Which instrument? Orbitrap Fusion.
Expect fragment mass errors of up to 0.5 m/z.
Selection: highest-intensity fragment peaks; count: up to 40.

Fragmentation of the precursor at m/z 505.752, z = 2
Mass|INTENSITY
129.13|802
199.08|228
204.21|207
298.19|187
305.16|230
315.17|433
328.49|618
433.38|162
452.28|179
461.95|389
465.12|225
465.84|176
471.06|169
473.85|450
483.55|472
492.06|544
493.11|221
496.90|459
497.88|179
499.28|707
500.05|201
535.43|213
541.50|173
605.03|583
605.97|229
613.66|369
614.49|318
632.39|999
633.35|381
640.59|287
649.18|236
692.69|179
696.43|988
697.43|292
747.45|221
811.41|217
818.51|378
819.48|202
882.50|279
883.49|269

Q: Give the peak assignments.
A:
y1-H2O 129.13
y2 204.21
b3-NH3 298.19
y3 305.16
b3 315.17
y4 452.28
precursor-H2O++ 496.90
y6 696.43
y6 iso1 697.43
y7 811.41
y8 882.50

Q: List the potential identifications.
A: KADPM(+15.99)FTGK
Est. probability: 99%

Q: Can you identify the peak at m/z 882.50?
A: m/z 882.50 is assigned as y8, that is, the last 8 residues (ADPMFTGK), charge 1+.

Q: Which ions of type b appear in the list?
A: b3.

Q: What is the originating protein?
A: G protein-regulated inducer of neurite outgrowth 1 (GPRIN1, Q7Z2K8), residues 176 to 184.